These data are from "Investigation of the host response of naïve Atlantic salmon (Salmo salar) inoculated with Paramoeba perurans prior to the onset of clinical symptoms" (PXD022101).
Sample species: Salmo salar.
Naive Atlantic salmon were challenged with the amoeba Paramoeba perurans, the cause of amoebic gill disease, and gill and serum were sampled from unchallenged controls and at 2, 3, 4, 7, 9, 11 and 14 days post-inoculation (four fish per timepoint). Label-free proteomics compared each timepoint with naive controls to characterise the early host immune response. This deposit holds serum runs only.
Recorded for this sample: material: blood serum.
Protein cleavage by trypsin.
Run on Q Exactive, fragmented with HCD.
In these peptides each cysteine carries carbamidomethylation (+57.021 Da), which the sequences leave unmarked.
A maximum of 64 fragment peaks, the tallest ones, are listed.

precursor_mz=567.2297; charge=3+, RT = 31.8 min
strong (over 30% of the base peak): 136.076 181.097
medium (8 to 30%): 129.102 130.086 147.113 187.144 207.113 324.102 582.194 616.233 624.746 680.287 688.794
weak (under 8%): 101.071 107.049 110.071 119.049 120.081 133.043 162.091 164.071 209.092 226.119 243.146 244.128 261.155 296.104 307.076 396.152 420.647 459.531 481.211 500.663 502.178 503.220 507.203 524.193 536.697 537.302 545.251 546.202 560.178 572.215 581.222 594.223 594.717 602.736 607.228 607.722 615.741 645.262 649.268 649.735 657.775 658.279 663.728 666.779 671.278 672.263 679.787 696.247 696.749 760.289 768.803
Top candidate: YCPTTCGVADYLNK and a calcium ion in place of two protons (+37.947 Da), position not fixed by the fragments (confidence 0.40)
Observed mass: 1698.667 Da
Peak identities:
147.113,y1
261.155,y2
537.302,y4
688.794,y12++
459.531,y12+++
768.803,y13++
324.102,b2
129.102,y1-H2O
130.086,y1-NH3
243.146,y2-H2O
244.128,y2-NH3
672.263,y5-H2O
679.787,y12-H2O++
680.287,y12-NH3++
760.289,y13-NH3++
296.104,a2
133.043,imm C(cam)
136.076,imm Y